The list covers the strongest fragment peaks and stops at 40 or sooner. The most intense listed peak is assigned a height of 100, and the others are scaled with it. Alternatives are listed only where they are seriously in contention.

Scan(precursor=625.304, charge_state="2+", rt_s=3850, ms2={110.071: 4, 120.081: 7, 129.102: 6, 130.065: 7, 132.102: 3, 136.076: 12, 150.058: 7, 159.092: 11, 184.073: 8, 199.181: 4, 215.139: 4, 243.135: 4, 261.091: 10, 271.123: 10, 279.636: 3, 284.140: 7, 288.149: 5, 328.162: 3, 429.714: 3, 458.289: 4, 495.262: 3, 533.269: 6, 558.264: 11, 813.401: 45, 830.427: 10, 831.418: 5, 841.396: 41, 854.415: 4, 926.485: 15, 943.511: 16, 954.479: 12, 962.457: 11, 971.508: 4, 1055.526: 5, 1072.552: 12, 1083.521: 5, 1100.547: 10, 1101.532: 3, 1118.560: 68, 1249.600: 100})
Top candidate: MRMRPWLEM
Assignment confidence: 99%
Modifications: none | Molecular formula: C54H88N16O12S3 | Theoretical neutral mass: 1248.5930 Da | Matched intensity: 81% | Cleavages seen: 6 of 8 | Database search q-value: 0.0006 | Protein: Interferon regulatory factor 1 (IRF1, P10914) | Location: 6-14 | Species: Homo sapiens | Stretches of unproven order: R4-W6
Explained peaks:
  150.058 y1+
  159.092 imm. W
  215.139 int LE-CO
  243.135 int LE
  261.091 y2-H2O+
  271.123 b2-NH3+
  279.636 b4-NH3++
  284.140 int PW
  288.149 b2+
  328.162 b5-NH3++
  429.714 b6++
  558.264 b4-NH3+
  813.401 y6-H2O+
  831.418 y6+
  841.396 b6-NH3+
  943.511 a7+
  954.479 b7-NH3+
  962.457 y7+
  971.508 b7+
  1072.552 a8+
  1083.521 b8-NH3+
  1100.547 b8+
  1101.532 y8-NH3+
  1118.560 y8+
  1249.600 precursor+

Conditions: The sample originates from Homo sapiens. Experimental condition: material: lung tumor tissue; clinical group: non-small cell lung carcinoma; extract: MHC class I immunoprecipitation (W6/32), eluted peptides. Data were acquired on peptides that had not been treated with a protease. Acquisition instrument: orbitrap.